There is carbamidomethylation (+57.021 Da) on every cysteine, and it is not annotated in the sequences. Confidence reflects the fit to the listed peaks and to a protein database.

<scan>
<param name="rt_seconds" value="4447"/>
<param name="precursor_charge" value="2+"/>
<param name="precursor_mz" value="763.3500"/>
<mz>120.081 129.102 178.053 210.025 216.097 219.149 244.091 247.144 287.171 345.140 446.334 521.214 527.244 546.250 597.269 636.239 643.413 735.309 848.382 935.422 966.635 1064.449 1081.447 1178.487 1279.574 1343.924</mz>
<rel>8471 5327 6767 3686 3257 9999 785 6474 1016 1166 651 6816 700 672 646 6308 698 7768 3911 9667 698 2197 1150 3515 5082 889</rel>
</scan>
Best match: FVTNESLVDACDR
Confidence: 99%
Theoretical neutral mass: 1524.6879 Da | Mass error: -1.6 ppm | Bonds covered: 8 of 12 | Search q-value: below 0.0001 | Protein match: 2,3-bisphosphoglycerate-independent phosphoglycerate mutase (ipgm-1, G5EFZ1) | Organism: Caenorhabditis elegans | Precursor neutral mass: 1524.685 Da | Order not shown by the fragments: F1-V2, A10-R13
Matched peaks:
- 521.21: y4
- 636.24: y5
- 735.31: y6
- 848.38: y7
- 935.42: y8
- 1064.45: y9
- 1178.49: y10
- 1279.57: y11
- 247.14: b2
- 219.15: a2
- 216.10: internal-TN
- 244.09: internal-NE
- 345.14: internal-TNE
- 120.08: imm(F)

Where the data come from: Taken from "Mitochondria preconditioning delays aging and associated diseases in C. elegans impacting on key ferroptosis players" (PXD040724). The biological material was derived from Caenorhabditis elegans. Experimental condition: material: whole worms; extract: tryptic digest of worm lysate. Enzyme: trypsin. The measurements were made on Q Exactive.